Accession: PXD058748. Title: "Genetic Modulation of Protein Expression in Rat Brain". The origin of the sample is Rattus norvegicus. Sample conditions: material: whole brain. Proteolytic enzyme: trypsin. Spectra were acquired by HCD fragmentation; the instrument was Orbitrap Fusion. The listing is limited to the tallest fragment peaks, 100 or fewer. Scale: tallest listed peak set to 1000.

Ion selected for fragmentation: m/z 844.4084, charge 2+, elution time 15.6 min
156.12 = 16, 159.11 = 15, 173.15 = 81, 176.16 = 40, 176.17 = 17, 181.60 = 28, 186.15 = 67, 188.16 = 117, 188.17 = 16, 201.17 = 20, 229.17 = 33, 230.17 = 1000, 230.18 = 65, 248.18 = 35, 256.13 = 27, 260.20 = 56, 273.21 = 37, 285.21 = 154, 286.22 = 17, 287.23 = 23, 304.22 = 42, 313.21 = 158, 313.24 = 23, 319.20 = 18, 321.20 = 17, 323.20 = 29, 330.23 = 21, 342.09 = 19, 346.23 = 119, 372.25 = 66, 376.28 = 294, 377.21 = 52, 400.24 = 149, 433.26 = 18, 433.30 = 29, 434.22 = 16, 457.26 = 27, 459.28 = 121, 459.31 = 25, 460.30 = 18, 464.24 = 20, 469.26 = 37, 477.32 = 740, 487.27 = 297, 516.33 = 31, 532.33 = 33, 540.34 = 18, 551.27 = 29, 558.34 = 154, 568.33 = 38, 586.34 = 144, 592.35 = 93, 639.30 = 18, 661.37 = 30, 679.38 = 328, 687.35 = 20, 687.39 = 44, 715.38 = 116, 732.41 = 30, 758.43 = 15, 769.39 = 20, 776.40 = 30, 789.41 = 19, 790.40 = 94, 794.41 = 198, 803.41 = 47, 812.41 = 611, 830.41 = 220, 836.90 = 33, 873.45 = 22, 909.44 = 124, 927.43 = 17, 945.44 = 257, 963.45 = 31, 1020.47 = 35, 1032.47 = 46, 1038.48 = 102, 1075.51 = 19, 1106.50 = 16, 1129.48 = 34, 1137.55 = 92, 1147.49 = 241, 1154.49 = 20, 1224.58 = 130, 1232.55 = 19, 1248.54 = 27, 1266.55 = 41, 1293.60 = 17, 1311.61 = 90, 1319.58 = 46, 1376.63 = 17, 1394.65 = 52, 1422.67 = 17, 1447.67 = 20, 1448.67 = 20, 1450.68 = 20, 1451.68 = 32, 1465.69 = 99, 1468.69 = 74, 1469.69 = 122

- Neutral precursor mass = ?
  1686.802 Da, found by subtracting 1.00728 from the m/z and multiplying the difference by 2.

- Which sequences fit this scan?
  1. [TMT6plex]-M[Oxidation]SSVEDDSDTK[TMT6plex], secure, 99%

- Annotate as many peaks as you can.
  230.17 is intact tag; 376.28 is y1; 377.21 is b1; 400.24 is b2-64; 459.31 is y2-18; 460.30 is y2-17; 464.24 is b2; 477.32 is y2; 487.27 is b3-64; 551.27 is b3; 586.34 is b4-64; 592.35 is y3; 661.37 is y4-18; 679.38 is y4; 715.38 is b5-64; 776.40 is y5-18; 794.41 is y5; 812.41 is parent-64(2+); 830.41 is b6-64; 909.44 is y6; 945.44 is b7-64; 1020.47 is y7-18; 1032.47 is b8-64; 1038.48 is y7; 1137.55 is y8; 1147.49 is b9-64; 1224.58 is y9; 1248.54 is b10-64; 1293.60 is y10-18; 1311.61 is y10